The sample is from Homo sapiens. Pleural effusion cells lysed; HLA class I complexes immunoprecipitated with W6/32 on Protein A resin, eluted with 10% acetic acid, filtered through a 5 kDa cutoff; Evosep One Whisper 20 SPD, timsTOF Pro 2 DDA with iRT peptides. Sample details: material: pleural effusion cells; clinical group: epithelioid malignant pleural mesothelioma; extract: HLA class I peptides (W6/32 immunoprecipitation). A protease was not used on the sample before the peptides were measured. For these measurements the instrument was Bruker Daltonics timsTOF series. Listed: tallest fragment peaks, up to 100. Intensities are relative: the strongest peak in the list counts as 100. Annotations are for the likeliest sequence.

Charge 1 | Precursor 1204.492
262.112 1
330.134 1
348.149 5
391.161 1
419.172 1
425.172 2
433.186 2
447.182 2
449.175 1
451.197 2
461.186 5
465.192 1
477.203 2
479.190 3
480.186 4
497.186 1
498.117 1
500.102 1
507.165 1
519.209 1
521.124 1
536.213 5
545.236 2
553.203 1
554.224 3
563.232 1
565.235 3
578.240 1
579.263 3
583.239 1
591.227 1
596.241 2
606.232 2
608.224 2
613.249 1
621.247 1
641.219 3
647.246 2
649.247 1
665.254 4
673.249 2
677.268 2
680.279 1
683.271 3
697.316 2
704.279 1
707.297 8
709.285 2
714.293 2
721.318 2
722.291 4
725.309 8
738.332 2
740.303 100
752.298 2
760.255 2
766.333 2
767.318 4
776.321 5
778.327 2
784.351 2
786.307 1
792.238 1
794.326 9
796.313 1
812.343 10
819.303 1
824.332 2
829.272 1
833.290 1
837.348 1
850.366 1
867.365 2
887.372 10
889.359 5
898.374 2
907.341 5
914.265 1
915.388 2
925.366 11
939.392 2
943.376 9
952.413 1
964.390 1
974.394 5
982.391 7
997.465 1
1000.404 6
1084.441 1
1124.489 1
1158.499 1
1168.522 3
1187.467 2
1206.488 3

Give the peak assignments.
262.112 [y2 +GW], 480.186 [y4 +SM], 740.303 [y6 +PY], 887.372 [y7 +F], 974.394 [y8 +S], 465.192 [b4], 725.309 [b6 +PY], 812.343 [b7 +S], 943.376 [b8 +M], 1000.404 [b9 +G], 722.291 [y6-H2O], 707.297 [b6-H2O], 794.326 [b7-H2O], 925.366 [b8-H2O], 982.391 [b9-H2O], 697.316 [a6], 784.351 [a7], 915.388 [a8], 1187.467 [prec-NH3], 348.149 [internal-PYS], 479.190 [internal-PYSM], 536.213 [internal-PYSMG]

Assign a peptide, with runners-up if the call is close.
#1 ETSFPYSMGW	confident

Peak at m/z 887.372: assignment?
The m/z 887.372 peak is y7, meaning the last 7 residues (FPYSMGW), charge 1+.

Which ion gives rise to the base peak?
mz=740.303; ion=y6; description=the last 6 residues (PYSMGW), charge 1+

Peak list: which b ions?
b4, b6, b7, b8 and b9.